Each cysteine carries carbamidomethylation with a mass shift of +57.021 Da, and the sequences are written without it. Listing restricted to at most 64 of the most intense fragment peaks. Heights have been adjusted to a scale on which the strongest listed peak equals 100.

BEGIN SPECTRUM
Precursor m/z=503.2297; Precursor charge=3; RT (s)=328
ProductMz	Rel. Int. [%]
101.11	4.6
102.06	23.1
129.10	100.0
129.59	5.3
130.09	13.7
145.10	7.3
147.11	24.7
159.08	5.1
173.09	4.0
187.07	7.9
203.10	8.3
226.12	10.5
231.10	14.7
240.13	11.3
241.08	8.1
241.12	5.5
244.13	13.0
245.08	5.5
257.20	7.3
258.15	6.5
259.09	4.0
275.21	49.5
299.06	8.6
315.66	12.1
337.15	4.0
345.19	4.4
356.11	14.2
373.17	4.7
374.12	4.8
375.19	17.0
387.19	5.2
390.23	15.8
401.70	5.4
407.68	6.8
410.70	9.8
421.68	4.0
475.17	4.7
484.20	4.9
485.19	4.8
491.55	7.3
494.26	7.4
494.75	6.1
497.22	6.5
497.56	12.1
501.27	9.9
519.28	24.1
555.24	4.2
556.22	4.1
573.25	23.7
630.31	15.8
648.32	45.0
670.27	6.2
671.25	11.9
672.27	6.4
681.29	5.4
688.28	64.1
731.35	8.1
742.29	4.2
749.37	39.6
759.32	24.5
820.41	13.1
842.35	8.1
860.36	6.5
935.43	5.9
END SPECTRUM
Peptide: KEEDADATEEDKK
ID confidence: 99%
Modified residues: none; Elemental formula: C60H98N16O29; Calculated mass: 1506.6686 Da; Backbone bonds with an ion: 10 of 12; Protein: 40S ribosomal protein S8 (AXG93_4343s1180, A0A176VVF4); Residues: 133-145; Protein's organism: Marchantia polymorpha; Residues whose order the peaks leave open: K1-E2, D4-A5
Fragment assignments: 147.11 (y1), 275.21 (y2), 390.23 (y3), 519.28 (y4), 648.32 (y5), 749.37 (y6), 375.19 (y6++), 820.41 (y7), 410.70 (y7++), 935.43 (y8), 258.15 (b2), 387.19 (b3), 573.25 (b5), 688.28 (b6), 759.32 (b7), 860.36 (b8), 681.29 (b12++), 129.10 (y1-H2O), 130.09 (y1-NH3), 257.20 (y2-H2O), 129.59 (y2-NH3++), 501.27 (y4-H2O), 630.31 (y5-H2O), 315.66 (y5-H2O++), 731.35 (y6-H2O), 401.70 (y7-H2O++), 240.13 (b2-H2O), 241.12 (b2-NH3), 484.20 (b4-H2O), 485.19 (b4-NH3), 555.24 (b5-H2O), 556.22 (b5-NH3), 670.27 (b6-H2O), 671.25 (b6-NH3), 742.29 (b7-NH3), 842.35 (b8-H2O), 421.68 (b8-H2O++), 101.11 (a1), 497.22 (precursor-H2O+++), 497.56 (precursor-NH3+++), 145.10 (internal-AT-CO), 159.08 (internal-DA-CO), 173.09 (internal-AT), 187.07 (internal-DA), 203.10 (internal-TE-CO), 231.10 (internal-TE), 241.08 (internal-EE-H2O), 244.13 (internal-DK), 245.08 (internal-ED), 259.09 (internal-EE), 356.11 (internal-EED-H2O), 373.17 (internal-EDK), 374.12 (internal-EED), 475.17 (internal-TEED), 102.06 (imm. E)

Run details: The sample under study is from Marchantia polymorpha. Conditions of this sample: run type: fraction series; material: thallus with rhizoids; pooled conditions: Tak-1, Tak-2, Mpfer-1, Mpmri-1; extract: strong cation exchange fractionation; fraction: SCX fraction 6. Protease used: trypsin. Recorded with HCD fragmentation (instrument: Q Exactive Plus).